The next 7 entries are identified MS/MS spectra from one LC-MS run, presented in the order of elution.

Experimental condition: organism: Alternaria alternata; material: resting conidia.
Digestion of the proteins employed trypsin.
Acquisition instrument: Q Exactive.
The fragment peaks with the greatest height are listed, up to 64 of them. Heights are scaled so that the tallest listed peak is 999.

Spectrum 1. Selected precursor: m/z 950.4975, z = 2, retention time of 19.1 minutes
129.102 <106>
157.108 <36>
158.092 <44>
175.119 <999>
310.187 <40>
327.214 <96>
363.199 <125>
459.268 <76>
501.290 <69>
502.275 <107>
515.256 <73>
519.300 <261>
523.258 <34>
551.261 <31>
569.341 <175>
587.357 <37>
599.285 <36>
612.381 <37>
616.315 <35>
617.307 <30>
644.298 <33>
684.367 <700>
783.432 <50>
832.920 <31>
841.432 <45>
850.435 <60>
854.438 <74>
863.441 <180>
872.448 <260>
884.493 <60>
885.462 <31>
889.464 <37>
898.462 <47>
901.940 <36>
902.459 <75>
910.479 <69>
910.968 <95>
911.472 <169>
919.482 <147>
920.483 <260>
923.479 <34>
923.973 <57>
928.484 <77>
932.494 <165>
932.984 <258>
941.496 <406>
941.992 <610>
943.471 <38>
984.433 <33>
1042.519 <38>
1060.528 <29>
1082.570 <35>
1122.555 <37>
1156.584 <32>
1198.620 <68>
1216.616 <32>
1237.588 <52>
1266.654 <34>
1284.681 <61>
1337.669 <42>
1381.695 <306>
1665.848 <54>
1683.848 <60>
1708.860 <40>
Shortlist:
1. IGRIEDVTPTPSDSTRR	very strong
PTMs: none
Theoretical neutral mass: 1898.9810 Da
Bond coverage: 9 of 16
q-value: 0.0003
Precursor neutral mass: 1898.980 Da
Assigned peaks:
mz,ion
157.108,y1-H2O
158.092,y1-NH3
175.119,y1
310.187,b3-NH3
327.214,b3
501.290,y4-H2O
502.275,y4-NH3
519.300,y4
569.341,b5
616.315,y5-H2O
617.307,y5-NH3
644.298,internal PSDSTR
684.367,b6
783.432,b7
854.438,b16-H2O++
863.441,b16++
884.493,b8
941.496,precursor-H2O++
941.992,precursor-NH3++
1082.570,b10
1198.620,y11-H2O
1216.616,y11
1266.654,b12
1381.695,b13
1708.860,b16-NH3

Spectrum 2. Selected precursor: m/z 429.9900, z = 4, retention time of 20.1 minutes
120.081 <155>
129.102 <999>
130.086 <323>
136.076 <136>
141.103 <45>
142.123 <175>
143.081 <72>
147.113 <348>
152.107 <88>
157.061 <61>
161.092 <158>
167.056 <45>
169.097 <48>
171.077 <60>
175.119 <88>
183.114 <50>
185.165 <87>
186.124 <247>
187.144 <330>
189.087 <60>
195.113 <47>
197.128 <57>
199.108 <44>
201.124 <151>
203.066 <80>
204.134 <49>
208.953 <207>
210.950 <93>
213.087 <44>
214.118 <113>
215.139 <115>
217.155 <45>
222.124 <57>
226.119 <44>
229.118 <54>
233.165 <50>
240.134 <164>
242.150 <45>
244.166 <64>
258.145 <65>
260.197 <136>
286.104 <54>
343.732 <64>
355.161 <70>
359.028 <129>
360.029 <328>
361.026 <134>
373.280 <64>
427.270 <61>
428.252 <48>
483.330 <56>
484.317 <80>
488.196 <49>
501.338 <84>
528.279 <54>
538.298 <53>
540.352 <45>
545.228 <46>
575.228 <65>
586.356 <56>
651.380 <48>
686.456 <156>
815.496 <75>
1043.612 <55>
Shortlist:
1. LTSDEKDLEGKQLLK	very strong
PTMs: none
Theoretical neutral mass: 1715.9305 Da
Bond coverage: 9 of 14
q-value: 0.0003
Precursor neutral mass: 1715.931 Da
Assigned peaks:
mz,ion
129.102,y1-H2O
130.086,y1-NH3
147.113,y1
187.144,y3++
197.128,b2-H2O
215.139,b2
260.197,y2
343.732,y6++
373.280,y3
427.270,internal GKQL
428.252,internal LEGK
483.330,y4-H2O
484.317,y4-NH3
488.196,internal DEKD
501.338,y4
586.356,y10++
686.456,y6
815.496,y7
1043.612,y9

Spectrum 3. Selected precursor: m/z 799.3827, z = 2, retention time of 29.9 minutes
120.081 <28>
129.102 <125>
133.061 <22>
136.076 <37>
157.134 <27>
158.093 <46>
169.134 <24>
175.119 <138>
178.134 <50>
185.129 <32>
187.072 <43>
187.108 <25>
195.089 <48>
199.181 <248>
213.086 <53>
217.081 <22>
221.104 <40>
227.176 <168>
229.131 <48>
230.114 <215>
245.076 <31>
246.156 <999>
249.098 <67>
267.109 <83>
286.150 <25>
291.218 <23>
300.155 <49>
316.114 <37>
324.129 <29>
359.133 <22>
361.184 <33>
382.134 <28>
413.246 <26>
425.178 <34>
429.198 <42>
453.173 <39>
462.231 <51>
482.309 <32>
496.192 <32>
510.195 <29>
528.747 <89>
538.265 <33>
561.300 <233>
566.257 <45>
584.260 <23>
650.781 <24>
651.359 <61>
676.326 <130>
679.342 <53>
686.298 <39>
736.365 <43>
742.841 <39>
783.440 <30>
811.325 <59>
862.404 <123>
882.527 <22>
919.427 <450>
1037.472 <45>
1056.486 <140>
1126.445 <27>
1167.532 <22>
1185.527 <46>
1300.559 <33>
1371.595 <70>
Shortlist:
1. ILADEHGWDVTDAR	very strong
PTMs: none
Theoretical neutral mass: 1596.7532 Da
Bond coverage: 13 of 13
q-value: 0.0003
Precursor neutral mass: 1596.751 Da
Assigned peaks:
mz,ion
157.134,internal LA-CO
158.093,y1-NH3
175.119,y1
185.129,internal LA
187.072,internal AD
195.089,internal HG
199.181,a2
217.081,internal TD
227.176,b2
229.131,y2-NH3
245.076,internal DE
246.156,y2
249.098,internal EH-H2O
267.109,internal EH
300.155,internal LAD
316.114,internal ADE
324.129,internal EHG
359.133,internal GWD
361.184,y3
382.134,internal DEH
429.198,internal LADE
453.173,internal ADEH
462.231,y4
496.192,internal HGWD
528.747,y9++
561.300,y5
584.260,y10-H2O++
650.781,y11++
676.326,y6
679.342,b6
686.298,y12++
736.365,b7
742.841,y13++
862.404,y7
919.427,y8
1037.472,b9
1056.486,y9
1185.527,y10
1300.559,y11
1371.595,y12

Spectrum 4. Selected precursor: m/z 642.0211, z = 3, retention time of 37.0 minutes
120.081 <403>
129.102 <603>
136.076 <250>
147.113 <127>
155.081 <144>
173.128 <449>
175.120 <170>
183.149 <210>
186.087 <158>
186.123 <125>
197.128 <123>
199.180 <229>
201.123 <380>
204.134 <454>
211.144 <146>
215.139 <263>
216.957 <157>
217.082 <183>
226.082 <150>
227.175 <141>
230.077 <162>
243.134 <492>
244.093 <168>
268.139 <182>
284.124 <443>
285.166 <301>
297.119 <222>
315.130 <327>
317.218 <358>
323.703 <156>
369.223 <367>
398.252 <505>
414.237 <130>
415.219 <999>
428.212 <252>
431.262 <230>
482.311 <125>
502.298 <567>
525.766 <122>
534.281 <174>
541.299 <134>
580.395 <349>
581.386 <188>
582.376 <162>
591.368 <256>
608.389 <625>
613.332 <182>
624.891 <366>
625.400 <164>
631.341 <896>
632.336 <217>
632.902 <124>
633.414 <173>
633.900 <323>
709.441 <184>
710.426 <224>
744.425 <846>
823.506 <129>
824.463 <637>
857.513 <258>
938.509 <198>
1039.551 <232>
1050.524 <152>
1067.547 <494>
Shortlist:
1. QRLPITDNELIEANLGK	very strong
PTMs: none
Theoretical neutral mass: 1923.0425 Da
Bond coverage: 14 of 16
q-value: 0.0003
Precursor neutral mass: 1923.041 Da
Assigned peaks:
mz,ion
129.102,y1-H2O
147.113,y1
183.149,internal LP-CO
186.087,internal AN
186.123,y2-H2O
197.128,internal IT-H2O
199.180,internal LI-CO
204.134,y2
211.144,internal LP
215.139,internal IT
217.082,internal TD
226.082,internal NE-H2O
227.175,internal LI
230.077,internal DN
243.134,internal EL
244.093,internal NE
268.139,b2-NH3
285.166,b2
297.119,internal EAN-H2O
315.130,internal EAN
317.218,y3
398.252,b3
414.237,y4-NH3
428.212,internal IEAN
431.262,y4
502.298,y5
525.766,b9-NH3++
534.281,b9++
580.395,a5
608.389,b5
613.332,y6-H2O
631.341,y6
709.441,b6
744.425,y7
824.463,b7
857.513,y8
938.509,b8
1039.551,a9
1050.524,b9-NH3
1067.547,b9

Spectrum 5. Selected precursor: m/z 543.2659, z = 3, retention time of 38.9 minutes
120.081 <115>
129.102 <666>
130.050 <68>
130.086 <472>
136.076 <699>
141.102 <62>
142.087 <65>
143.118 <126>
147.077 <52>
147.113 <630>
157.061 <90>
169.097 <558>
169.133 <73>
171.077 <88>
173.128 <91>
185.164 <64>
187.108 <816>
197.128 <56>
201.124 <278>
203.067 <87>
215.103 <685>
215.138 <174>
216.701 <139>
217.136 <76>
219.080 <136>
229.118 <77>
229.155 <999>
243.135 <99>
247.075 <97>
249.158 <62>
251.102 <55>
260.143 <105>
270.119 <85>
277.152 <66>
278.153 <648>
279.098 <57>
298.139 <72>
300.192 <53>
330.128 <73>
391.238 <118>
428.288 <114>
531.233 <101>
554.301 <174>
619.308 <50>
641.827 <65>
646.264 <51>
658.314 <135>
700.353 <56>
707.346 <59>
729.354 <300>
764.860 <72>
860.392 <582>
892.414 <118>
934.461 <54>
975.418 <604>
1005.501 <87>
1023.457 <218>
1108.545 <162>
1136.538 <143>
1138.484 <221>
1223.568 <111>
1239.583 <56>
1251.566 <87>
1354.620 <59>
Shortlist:
1. VDMAGRDLTDYLMK	very strong
PTMs: none
Theoretical neutral mass: 1626.7746 Da
Bond coverage: 7 of 13
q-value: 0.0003
Precursor neutral mass: 1626.776 Da
Assigned peaks:
mz,ion
129.102,y1-H2O
130.086,y1-NH3
136.076,imm Y
147.113,y1
187.108,a2
215.103,b2
260.143,y2-H2O
278.153,y2
391.238,y3
554.301,y4
641.827,y11++
707.346,y12++
764.860,y13++

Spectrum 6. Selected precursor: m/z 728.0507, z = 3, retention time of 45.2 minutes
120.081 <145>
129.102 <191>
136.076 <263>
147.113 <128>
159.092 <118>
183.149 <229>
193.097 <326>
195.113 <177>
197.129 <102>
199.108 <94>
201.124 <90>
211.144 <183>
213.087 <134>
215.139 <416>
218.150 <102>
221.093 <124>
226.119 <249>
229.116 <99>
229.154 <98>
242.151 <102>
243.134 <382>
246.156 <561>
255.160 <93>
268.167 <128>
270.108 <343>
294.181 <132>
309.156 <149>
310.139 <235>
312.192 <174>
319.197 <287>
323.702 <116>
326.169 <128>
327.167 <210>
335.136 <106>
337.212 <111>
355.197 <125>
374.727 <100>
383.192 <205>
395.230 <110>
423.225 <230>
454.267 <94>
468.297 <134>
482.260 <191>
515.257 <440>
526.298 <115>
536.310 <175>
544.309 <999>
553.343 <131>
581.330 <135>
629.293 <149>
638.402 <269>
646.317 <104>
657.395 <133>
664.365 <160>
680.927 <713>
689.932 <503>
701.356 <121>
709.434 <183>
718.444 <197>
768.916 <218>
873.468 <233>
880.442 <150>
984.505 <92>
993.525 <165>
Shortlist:
1. GYNPLTPPDLLQSEIPQTAK	strong
PTMs: none
Theoretical neutral mass: 2181.1317 Da
Bond coverage: 9 of 19
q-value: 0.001
Precursor neutral mass: 2181.130 Da
Assigned peaks:
mz,ion
129.102,y1-H2O
136.076,imm Y
147.113,y1
193.097,a2
201.124,y2-NH3
218.150,y2
221.093,b2
294.181,internal PLT-H2O
309.156,internal PQT-H2O
310.139,internal PPD
312.192,internal PLT
319.197,y3
326.169,internal PDL
327.167,internal PQT
335.136,b3
423.225,internal PPDL
526.298,y5-H2O
536.310,internal PPDLL
544.309,y5
629.293,b6-NH3
646.317,b6
657.395,y6
664.365,internal PPDLLQ
768.916,y14++
873.468,y8
984.505,y9-NH3

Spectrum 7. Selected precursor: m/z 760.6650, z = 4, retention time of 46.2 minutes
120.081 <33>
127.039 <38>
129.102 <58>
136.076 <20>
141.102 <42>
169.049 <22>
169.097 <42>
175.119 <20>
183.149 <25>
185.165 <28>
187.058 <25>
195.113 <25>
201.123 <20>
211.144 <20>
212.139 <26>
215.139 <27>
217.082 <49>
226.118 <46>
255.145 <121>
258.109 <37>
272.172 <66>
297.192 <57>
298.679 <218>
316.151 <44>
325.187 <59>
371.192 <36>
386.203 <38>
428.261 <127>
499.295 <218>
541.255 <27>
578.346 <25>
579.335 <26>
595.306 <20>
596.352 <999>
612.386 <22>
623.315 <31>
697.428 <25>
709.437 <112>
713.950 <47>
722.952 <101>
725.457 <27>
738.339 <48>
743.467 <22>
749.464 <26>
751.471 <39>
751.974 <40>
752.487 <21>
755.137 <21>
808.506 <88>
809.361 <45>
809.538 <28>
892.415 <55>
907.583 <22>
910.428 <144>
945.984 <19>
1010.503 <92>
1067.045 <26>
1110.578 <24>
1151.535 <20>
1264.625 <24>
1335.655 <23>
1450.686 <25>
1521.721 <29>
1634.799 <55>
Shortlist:
1. SEVIGHDATPSGLADALKGAEIVVIPAGVPR	very strong
PTMs: none
Theoretical neutral mass: 3038.6400 Da
Bond coverage: 21 of 30
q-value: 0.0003
Precursor neutral mass: 3038.631 Da
Assigned peaks:
mz,ion
141.102,internal PA-CO
169.097,internal PA
175.119,y1
183.149,internal IP-CO
211.144,internal IP
217.082,b2
226.118,internal PAG
255.145,y2-NH3
258.109,internal ADA
272.172,y2
298.679,y6++
316.151,b3
325.187,internal PAGV
371.192,internal LADA
386.203,internal KGAE
428.261,y4
499.295,y5
596.352,y6
623.315,b6
709.437,y7
738.339,b7
808.506,y8
892.415,b9-H2O
910.428,b9
945.984,b20++
1010.503,b21++
1067.045,b22++
1151.535,b12
1264.625,b13
1335.655,b14
1450.686,b15
1521.721,b16
1634.799,b17